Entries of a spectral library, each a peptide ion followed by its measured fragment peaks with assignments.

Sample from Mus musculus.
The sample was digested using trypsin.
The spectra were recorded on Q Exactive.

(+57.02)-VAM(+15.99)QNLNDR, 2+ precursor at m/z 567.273
84.077 | 0.988
86.096 | 0.232 (imm(L/I))
101.087 | 0.176
110.072 | 0.294
128.107 | 0.120
129.101 | 1.000 (a1)
130.090 | 0.203
147.082 | 0.340
157.098 | 0.291 (b1)
173.127 | 0.261
175.118 | 0.309 (y1)
183.114 | 0.124
192.080 | 0.098
197.158 | 0.134
201.119 | 0.161
226.128 | 0.241
232.133 | 0.069
258.126 | 0.071
276.101 | 0.123
290.140 | 0.066 (y2)
303.112 | 0.115
322.156 | 0.071
335.150 | 0.070
337.217 | 0.068
340.164 | 0.092
357.159 | 0.096 (b3-H2O)
372.227 | 0.210
404.193 | 0.115 (y3)
467.214 | 0.069
517.274 | 0.106 (y4)
571.321 | 0.195
629.339 | 0.089
631.315 | 0.270 (y5)
650.257 | 0.118
742.350 | 0.141 (y6-NH3)
759.375 | 0.320 (y6)
779.298 | 0.124
892.383 | 0.201
933.420 | 0.127
1005.465 | 0.088
Certainty: 90%